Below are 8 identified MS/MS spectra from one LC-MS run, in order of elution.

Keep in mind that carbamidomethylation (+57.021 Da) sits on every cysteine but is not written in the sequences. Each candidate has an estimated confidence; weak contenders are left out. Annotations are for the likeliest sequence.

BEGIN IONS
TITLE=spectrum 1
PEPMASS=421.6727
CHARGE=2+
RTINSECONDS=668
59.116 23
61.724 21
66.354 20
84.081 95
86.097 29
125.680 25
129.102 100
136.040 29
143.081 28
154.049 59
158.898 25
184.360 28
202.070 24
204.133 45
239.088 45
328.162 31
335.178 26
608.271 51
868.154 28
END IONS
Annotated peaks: 129.102 [y1-H2O] | 84.081 [imm K-NH3] | 608.271 [y6] | 204.133 [y2] | 335.178 [y3]
Best candidate: SM[Oxidation]SDAMGK - very likely
Molecular formula: C31H55N9O14S2
Calculated monoisotopic mass: 841.3310 Da
Intensity explained: 43%
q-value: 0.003
Protein match: ATP citrate synthase (MEDL_46335, A0A8S3TIU1)

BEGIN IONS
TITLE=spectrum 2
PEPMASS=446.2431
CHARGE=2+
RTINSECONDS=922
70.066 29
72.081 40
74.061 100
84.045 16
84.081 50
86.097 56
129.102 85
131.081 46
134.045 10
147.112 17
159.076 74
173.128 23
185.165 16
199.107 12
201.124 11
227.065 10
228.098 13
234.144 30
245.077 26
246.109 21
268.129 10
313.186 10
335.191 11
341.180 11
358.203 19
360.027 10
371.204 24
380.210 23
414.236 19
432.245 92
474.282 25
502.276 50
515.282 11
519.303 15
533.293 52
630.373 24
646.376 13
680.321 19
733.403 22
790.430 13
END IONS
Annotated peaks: 74.061 [a1] | 432.245 [y4] | 129.102 [y1-H2O] | 159.076 [b2] | 86.097 [imm L/I] | 533.293 [y5] | 84.081 [imm K-NH3] | 131.081 [a2] | 234.144 [y2] | 70.066 [imm P] | 173.128 [int SL-CO] | 733.403 [y7] | 246.109 [b3] | 414.236 [y4-H2O] | 358.203 [y7-H2O 2+] | 147.112 [y1] | 790.430 [y8] | 228.098 [b3-H2O] | 646.376 [y6] | 199.107 [int TP] | 335.191 [y3] | 515.282 [y5-H2O] | 201.124 [int SL] | 341.180 [b4-H2O]
Best candidate: TGSLTPTSK - near certain
Molecular formula: C37H66N10O15
Calculated monoisotopic mass: 890.4709 Da
Intensity explained: 72%
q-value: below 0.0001
Protein match: Integrin beta (MEDL_31186, A0A8S3SKP9)

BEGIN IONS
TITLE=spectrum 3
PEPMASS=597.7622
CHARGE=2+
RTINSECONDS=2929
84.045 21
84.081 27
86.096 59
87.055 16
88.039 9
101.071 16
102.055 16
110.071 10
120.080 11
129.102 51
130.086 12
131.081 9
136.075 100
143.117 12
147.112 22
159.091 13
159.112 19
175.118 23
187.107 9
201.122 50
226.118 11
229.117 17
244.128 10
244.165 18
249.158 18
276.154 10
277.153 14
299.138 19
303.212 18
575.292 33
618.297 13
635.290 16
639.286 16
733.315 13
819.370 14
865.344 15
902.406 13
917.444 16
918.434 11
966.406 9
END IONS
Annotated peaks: 86.096 [imm L/I] | 129.102 [y1-H2O] | 201.122 [a2] | 84.081 [imm K-NH3] | 147.112 [y1] | 84.045 [imm E-H2O] | 229.117 [b2] | 102.055 [imm E] | 819.370 [y7] | 902.406 [y8-CH4SO] | 130.086 [y1-NH3] | 276.154 [y2] | 966.406 [y8] | 88.039 [a1]
Best candidate: DIM[Oxidation]EDAVEEK - near certain
Molecular formula: C48H79N11O22S
Calculated monoisotopic mass: 1193.5122 Da
Intensity explained: 41%
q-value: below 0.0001

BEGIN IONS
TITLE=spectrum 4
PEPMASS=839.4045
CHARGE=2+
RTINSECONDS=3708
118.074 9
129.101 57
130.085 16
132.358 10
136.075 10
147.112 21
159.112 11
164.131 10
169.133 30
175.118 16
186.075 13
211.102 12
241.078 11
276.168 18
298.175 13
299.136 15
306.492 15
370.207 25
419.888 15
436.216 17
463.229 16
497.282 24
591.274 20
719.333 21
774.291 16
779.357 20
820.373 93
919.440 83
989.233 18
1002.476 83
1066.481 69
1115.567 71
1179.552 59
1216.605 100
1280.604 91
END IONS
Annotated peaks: 1216.605 [y11-CH4SO] | 820.373 [y7] | 1280.604 [y11] | 919.440 [y8] | 1002.476 [y9-CH4SO] | 1115.567 [y10-CH4SO] | 1066.481 [y9] | 1179.552 [y10] | 719.333 [y6] | 591.274 [y5] | 276.168 [y2] | 175.118 [y1] | 299.136 [b4] | 298.175 [int PVT]
Best candidate: SGGPVTLM[Oxidation]VTQGEETR - near certain
Molecular formula: C68H116N20O27S
Calculated monoisotopic mass: 1676.8039 Da
Intensity explained: 67%
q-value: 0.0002
Protein match: MPDZ (MEDL_60742, A0A8S3UTV9)

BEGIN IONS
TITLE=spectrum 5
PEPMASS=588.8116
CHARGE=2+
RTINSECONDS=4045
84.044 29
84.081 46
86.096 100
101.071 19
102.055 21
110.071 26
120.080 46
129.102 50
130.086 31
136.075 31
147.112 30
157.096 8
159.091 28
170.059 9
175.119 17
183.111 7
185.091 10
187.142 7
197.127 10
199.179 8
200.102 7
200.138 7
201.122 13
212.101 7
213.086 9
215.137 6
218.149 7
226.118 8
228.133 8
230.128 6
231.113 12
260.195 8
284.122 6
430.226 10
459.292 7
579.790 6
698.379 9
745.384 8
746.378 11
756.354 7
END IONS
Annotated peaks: 86.096 [imm L/I] | 129.102 [y1-H2O] | 120.080 [imm F] | 84.081 [imm K-NH3] | 130.086 [y1-NH3] | 147.112 [y1] | 84.044 [imm Q-NH3] | 159.091 [imm W] | 101.071 [a1] | 698.379 [y6-NH3] | 260.195 [y2] | 459.292 [y4]
Best candidate: QFWQQAQIK - very likely
Molecular formula: C55H81N15O14
Calculated monoisotopic mass: 1175.6087 Da
Intensity explained: 58%
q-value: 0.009
Protein match: Alpha-N-acetylglucosaminidase (MEDL_24059, A0A8S3RKQ3)

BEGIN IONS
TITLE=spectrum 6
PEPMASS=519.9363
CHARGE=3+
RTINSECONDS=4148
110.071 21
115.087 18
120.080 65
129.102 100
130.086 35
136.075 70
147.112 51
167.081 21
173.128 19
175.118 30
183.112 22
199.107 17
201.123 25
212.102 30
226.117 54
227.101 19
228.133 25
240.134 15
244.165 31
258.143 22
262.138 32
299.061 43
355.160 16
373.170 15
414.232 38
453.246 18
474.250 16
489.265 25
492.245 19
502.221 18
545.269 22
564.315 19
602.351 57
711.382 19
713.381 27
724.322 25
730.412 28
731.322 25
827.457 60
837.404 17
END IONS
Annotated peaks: 129.102 [y1-H2O] | 120.080 [imm F] | 827.457 [y7] | 602.351 [y5] | 226.117 [int PQ] | 147.112 [y1] | 414.232 [y7 2+] | 130.086 [y1-NH3] | 262.138 [y2] | 212.102 [int PN] | 730.412 [y6] | 713.381 [y6-NH3] | 228.133 [int IN] | 489.265 [y4] | 258.143 [b2] | 453.246 [int NPQI] | 355.160 [b3-H2O] | 373.170 [b3] | 240.134 [b2-H2O]
Best candidate: KEDFPNPQINIDK - near certain
Molecular formula: C69H108N18O23
Calculated monoisotopic mass: 1556.7835 Da
Intensity explained: 58%
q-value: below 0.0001

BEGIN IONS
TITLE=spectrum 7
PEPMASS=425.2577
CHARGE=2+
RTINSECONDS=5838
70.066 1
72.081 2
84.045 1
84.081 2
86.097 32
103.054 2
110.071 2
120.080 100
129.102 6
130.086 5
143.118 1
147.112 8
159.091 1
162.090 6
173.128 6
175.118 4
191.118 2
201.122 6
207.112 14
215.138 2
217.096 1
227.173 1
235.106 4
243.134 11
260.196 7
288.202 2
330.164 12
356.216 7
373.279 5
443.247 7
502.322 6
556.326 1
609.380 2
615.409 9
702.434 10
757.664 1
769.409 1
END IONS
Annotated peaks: 120.080 [imm F] | 86.097 [imm L/I] | 207.112 [a2] | 330.164 [int SLE] | 243.134 [int LE] | 702.434 [y6] | 615.409 [y5] | 147.112 [y1] | 260.196 [y2] | 443.247 [int SLEL] | 356.216 [int LEL] | 173.128 [int SL-CO] | 129.102 [y1-H2O] | 502.322 [y4] | 201.122 [int SL] | 373.279 [y3] | 130.086 [y1-NH3] | 235.106 [b2] | 84.081 [imm K-NH3] | 215.138 [int LE-CO] | 84.045 [imm E-H2O] | 227.173 [int LL] | 217.096 [b2-H2O]
Best candidate: FSLELLK - near certain
Molecular formula: C41H68N8O11
Calculated monoisotopic mass: 848.5008 Da
Intensity explained: 91%
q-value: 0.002

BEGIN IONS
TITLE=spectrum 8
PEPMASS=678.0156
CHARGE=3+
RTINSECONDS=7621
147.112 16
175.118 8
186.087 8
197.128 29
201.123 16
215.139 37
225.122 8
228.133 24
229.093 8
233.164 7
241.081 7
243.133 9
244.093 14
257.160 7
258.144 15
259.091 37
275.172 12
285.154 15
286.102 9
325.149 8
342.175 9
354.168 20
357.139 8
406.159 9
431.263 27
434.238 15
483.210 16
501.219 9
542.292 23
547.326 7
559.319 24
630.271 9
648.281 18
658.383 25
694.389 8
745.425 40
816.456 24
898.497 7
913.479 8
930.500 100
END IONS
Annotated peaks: 930.500 [y9] | 745.425 [y7] | 259.091 [int EE] | 215.139 [a2] | 431.263 [y4] | 658.383 [y6] | 228.133 [int LN] | 559.319 [y5] | 816.456 [y8] | 542.292 [y5-NH3] | 354.168 [b3-H2O] | 648.281 [b5] | 483.210 [b4-H2O] | 147.112 [y1] | 258.144 [y2-NH3] | 285.154 [int VQG] | 275.172 [y2] | 342.175 [int LNN] | 406.159 [int EEF] | 630.271 [b5-H2O] | 243.133 [b2] | 501.219 [b4] | 913.479 [y9-NH3] | 225.122 [b2-H2O] | 229.093 [int NN] | 186.087 [int NA] | 257.160 [y2-H2O] | 241.081 [int EE-H2O]
Best candidate: EIEEFLNNINASVQGVQK - near certain
Molecular formula: C88H142N24O31
Calculated monoisotopic mass: 2031.0273 Da
Intensity explained: 81%
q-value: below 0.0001

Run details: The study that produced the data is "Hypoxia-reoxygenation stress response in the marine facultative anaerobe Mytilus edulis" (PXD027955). The sample was taken from Mytilus edulis. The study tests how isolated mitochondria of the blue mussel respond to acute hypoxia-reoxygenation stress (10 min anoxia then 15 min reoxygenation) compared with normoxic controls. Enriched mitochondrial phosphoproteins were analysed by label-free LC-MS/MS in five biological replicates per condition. The sample: material: digestive gland mitochondria; extract: phosphoprotein enrichment; treatment: normoxic control. The digesting enzyme was trypsin. Spectra from Q Exactive.